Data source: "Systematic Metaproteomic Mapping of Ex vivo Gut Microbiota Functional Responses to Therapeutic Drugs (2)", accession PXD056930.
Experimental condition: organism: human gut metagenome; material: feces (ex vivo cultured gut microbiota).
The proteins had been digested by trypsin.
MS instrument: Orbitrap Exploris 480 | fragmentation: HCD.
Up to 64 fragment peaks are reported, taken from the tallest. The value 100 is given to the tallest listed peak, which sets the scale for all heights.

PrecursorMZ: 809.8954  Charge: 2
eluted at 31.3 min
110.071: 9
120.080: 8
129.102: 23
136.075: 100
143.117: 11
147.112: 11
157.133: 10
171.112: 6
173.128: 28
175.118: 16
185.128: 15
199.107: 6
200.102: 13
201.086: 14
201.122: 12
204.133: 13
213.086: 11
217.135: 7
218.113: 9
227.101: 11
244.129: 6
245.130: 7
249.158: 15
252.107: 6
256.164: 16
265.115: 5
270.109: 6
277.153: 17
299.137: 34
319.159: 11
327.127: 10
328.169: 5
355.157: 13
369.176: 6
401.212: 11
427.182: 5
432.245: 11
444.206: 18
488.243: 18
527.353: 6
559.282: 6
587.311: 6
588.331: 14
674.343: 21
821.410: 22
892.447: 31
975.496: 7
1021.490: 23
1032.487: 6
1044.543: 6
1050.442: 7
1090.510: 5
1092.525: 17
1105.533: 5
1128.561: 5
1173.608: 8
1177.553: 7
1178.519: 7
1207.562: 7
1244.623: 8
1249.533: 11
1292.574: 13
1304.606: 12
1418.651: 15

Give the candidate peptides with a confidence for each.
SLGGPDAEAFSVSPER
P(correct): 90%

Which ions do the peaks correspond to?
120.08: immonium F; 173.13: a2; 175.12: y1; 201.12: b2; 270.11: internal GPD; 327.13: internal GGPD; 401.21: y3; 488.24: y4; 587.31: y5; 674.34: y6; 821.41: y7; 892.45: y8; 1021.49: y9; 1092.53: y10; 1207.56: y11; 1304.61: y12; 1418.65: y14

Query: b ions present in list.
b2.

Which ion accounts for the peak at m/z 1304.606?
The ion at m/z 1304.606 is y12, corresponding to the last 12 residues (PDAEAFSVSPER), charge 1+.

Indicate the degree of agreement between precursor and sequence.
The calculated m/z is 809.8890, so the error is +7.9 ppm.